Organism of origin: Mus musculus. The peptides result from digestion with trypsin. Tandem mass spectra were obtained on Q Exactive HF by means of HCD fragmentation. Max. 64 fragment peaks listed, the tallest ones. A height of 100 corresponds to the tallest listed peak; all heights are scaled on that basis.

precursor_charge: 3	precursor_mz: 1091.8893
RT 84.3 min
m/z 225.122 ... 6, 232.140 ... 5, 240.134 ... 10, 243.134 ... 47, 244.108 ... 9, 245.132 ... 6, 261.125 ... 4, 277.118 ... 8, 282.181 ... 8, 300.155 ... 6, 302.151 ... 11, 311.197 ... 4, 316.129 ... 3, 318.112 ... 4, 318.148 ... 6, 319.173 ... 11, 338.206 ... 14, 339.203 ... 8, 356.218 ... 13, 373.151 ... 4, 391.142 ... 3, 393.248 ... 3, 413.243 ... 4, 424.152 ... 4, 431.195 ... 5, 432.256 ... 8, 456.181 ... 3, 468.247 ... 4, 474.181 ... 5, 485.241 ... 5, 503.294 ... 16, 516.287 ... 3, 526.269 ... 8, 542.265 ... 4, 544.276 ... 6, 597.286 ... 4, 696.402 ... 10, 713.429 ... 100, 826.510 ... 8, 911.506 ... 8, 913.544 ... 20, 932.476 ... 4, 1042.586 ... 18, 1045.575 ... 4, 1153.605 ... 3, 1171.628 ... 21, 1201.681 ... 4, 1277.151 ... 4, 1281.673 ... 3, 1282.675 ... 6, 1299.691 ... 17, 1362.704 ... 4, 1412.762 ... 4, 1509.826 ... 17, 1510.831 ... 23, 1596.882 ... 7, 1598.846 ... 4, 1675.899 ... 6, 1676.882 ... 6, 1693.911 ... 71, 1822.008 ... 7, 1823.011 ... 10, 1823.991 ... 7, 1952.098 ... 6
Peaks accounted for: 232.140 [y2], 319.173 [y3], 432.256 [y4], 503.294 [y5], 713.429 [y7], 826.510 [y8], 913.544 [y9], 1042.586 [y10], 1171.628 [y11], 1299.691 [y12], 1412.762 [y13], 1509.826 [y14], 1693.911 [y16], 1822.008 [y17], 911.506 [y17^2], 243.134 [b2], 356.218 [b3], 544.276 [b5], 696.402 [y7-17], 1281.673 [y12-18], 1675.899 [y16-18], 1676.882 [y16-17], 225.122 [b2-18], 338.206 [b3-18], 526.269 [b5-18], 516.287 [a5], 244.108 [internal-GW], 245.132 [internal-LM], 277.118 [internal-FE], 282.181 [internal-PIA], 302.151 [internal-LMG], 316.129 [internal-WE], 339.203 [internal-PIQ], 373.151 [internal-GWE], 391.142 [internal-M[Oxidation]GW], 424.152 [internal-FEM[Oxidation]], 468.247 [internal-PIQE], 474.181 [internal-QEES], 597.286 [internal-PIQEE], 1510.831 [y14 M+1], 1823.011 [y17 M+1]
Proposed peptide: ELLMGIFEM[Oxidation]GWEKPSPIQEESIPIALSGR
Conf.: 75%
Close rivals: ELLM[Oxidation]GIFEMGWEKPSPIQEESIPIALSGR, probability 20%
From protein: Probable ATP-dependent RNA helicase DDX6 (Ddx6, P54823) | Protein positions: 106-134 | Protein's organism: Mus musculus